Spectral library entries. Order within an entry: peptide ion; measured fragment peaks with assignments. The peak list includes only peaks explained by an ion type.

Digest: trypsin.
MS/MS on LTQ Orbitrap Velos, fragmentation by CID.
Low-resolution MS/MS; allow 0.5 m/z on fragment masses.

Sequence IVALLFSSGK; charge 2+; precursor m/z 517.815
822.51 / 100 y8
638.34 / 26 y6
525.28 / 20 y5
508.61 / 18 prec-H2O^2+
397.25 / 16 b4
657.60 / 15 b6
213.11 / 15 b2
751.45 / 13 y7
185.10 / 11 a2
482.37 / 10 a5
378.25 / 8 y4
284.14 / 7 b3
369.30 / 4 a4
291.12 / 4 y3
744.45 / 4 b7
510.39 / 3 b5
921.58 / 3 y9
Reliability: 99%

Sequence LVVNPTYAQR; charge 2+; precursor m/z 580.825
735.39 / 100 y6
849.48 / 58 y7
571.59 / 58 prec-H2O^2+
948.51 / 53 y8
474.70 / 33 y8^2+
736.37 / 26 y6 13C
426.30 / 18 b4
949.62 / 16 y8 13C
850.49 / 16 y7 13C
368.28 / 15 y6^2+
374.22 / 14 y3
213.09 / 14 b2
425.34 / 12 y7^2+
185.07 / 11 a2
537.34 / 10 y4
523.21 / 9 b5
312.20 / 8 b3
770.39 / 6 b7-NH3
638.42 / 4 y5
624.45 / 3 b6
427.24 / 3 b4 13C
Reliability: 99%

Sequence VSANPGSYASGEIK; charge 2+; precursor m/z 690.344
1008.53 / 100 y10
1009.52 / 39 y10 13C
681.58 / 26 prec-H2O^2+
504.85 / 26 y10^2+
372.15 / 17 b4
561.64 / 15 y11^2+
767.37 / 14 y7
1122.58 / 11 y11
604.35 / 10 y6
597.41 / 10 y12^2+
1193.56 / 9 y12
533.28 / 9 y5
640.75 / 9 y13^2+
911.48 / 9 y9
854.36 / 8 y8
1123.58 / 5 y11 13C
446.22 / 5 y4
934.48 / 4 b10
509.18 / 4 b6-NH3
768.39 / 4 y7 13C
596.25 / 4 b7-NH3
260.18 / 3 y2
1233.65 / 3 b13
613.15 / 3 b7
759.40 / 3 b8-NH3
344.24 / 3 a4
935.45 / 3 b10 13C
847.49 / 3 b9
776.46 / 3 b8
Reliability: 99%